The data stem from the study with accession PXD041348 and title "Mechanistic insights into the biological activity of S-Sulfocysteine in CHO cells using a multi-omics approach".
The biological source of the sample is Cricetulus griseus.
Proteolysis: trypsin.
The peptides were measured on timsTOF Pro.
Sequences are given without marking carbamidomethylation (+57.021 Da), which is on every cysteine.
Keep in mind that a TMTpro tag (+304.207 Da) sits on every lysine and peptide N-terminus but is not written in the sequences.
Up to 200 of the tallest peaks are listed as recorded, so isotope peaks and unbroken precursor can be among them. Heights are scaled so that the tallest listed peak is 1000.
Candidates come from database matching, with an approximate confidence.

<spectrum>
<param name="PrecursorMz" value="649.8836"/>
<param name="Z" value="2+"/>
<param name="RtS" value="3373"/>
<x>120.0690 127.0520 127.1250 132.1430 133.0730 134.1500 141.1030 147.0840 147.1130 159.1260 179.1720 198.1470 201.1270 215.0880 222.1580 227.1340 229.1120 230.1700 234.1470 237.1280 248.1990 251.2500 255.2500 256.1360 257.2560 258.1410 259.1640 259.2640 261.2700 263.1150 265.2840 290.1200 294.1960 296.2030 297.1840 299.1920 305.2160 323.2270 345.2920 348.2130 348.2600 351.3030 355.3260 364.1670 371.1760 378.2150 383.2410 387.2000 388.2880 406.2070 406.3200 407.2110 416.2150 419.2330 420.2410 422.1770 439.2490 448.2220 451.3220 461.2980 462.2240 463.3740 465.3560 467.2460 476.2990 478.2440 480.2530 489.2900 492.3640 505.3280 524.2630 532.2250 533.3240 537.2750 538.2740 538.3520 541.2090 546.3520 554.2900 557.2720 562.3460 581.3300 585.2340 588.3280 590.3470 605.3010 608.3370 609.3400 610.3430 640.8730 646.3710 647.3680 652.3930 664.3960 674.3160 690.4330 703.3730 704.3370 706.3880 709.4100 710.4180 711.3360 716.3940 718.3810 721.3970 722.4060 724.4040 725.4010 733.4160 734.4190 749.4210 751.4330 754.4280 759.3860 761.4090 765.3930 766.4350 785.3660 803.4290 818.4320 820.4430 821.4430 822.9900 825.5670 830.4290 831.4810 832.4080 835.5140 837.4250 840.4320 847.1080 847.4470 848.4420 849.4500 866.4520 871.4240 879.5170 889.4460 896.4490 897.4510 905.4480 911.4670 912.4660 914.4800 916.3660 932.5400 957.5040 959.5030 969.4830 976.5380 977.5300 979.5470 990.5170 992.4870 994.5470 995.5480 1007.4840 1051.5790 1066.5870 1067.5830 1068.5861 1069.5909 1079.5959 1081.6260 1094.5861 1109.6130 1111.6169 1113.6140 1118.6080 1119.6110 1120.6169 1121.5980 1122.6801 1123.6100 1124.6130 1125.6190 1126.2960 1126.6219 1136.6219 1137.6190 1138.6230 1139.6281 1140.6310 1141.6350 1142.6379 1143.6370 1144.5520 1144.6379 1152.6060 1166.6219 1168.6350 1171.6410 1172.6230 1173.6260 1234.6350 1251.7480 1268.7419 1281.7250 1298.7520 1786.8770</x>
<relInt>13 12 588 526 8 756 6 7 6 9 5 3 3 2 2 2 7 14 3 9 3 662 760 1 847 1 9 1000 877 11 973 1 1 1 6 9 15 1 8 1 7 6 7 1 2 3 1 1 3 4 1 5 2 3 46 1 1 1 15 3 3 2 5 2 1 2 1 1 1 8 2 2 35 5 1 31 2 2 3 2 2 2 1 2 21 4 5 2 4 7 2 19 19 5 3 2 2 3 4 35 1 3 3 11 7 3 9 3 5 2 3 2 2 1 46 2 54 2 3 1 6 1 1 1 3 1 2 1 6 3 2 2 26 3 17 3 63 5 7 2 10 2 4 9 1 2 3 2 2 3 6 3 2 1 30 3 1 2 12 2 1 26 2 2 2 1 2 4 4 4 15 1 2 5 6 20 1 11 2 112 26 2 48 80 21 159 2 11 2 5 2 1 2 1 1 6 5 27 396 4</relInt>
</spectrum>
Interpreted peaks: {"451.3220": "y1", "538.3520": "y2", "652.3930": "y3", "709.4100": "y4", "766.4350": "y5", "879.5170": "y6", "420.2410": "b1", "533.3240": "b2", "590.3470": "b3", "647.3680": "b4", "761.4090": "b5", "848.4420": "b6", "830.4290": "b6-H2O", "505.3280": "a2", "562.3460": "a3", "733.4160": "a5", "820.4430": "a6", "640.8730": "precursor-H2O(2+)", "1298.7520": "precursor", "305.2160": "intact tag", "127.1250": "tag reporter", "132.1430": "tag reporter", "134.1500": "tag reporter", "710.4180": "y4 13C", "734.4190": "a5 13C", "821.4430": "a6 13C", "849.4500": "b6 13C"}
Putative IDs: {"DLGGNSK": "90%"}
PTMs: only the fixed ones
Formula: C43[13C]14H97N11[15N]4O18
Error: +3.0 ppm
Matched intensity: 30%
Cleavages seen: 6 of 6
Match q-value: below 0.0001
Precursor neutral mass: 1297.753 Da
Order not shown by the fragments: none